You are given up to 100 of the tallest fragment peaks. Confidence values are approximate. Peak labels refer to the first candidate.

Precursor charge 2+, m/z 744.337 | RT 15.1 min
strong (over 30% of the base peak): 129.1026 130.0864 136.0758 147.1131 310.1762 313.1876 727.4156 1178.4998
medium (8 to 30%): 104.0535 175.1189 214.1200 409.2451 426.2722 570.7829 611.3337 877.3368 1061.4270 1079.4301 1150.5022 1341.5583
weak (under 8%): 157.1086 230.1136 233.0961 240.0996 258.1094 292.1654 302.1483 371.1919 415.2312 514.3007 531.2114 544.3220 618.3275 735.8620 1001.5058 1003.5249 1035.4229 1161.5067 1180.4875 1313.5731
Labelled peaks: 104.0535 is M immonium, 129.1026 is y1-H2O, 130.0864 is y1-NH3, 136.0758 is Y immonium, 147.1131 is y1, 233.0961 is b2, 292.1654 is y2-H2O, 310.1762 is y2, 409.2451 is y3, 531.2114 is b9-H2O++, 570.7829 is y9++, 611.3337 is y5, 877.3368 is b7, 1061.4270 is b9-H2O, 1079.4301 is b9, 1150.5022 is a10, 1178.4998 is b10, 1313.5731 is a11, 1341.5583 is b11
Likeliest peptide: MTDEREDTTVYK, 0.99
Calculated mass: 1486.6610 Da | Matched intensity: 70% | Bond coverage: 6 of 11 | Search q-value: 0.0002 | Source protein: MbtH-like domain protein (MXAN_3118, Q1D7Q2) | Organism: Myxococcus xanthus | Precursor neutral mass: 1486.659 Da

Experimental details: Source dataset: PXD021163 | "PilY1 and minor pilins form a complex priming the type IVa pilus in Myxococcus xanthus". The specimen is from Myxococcus xanthus DK 1622. Experimental condition: strain: DK1622 derivative. Digestion: trypsin. Data acquired on Q Exactive.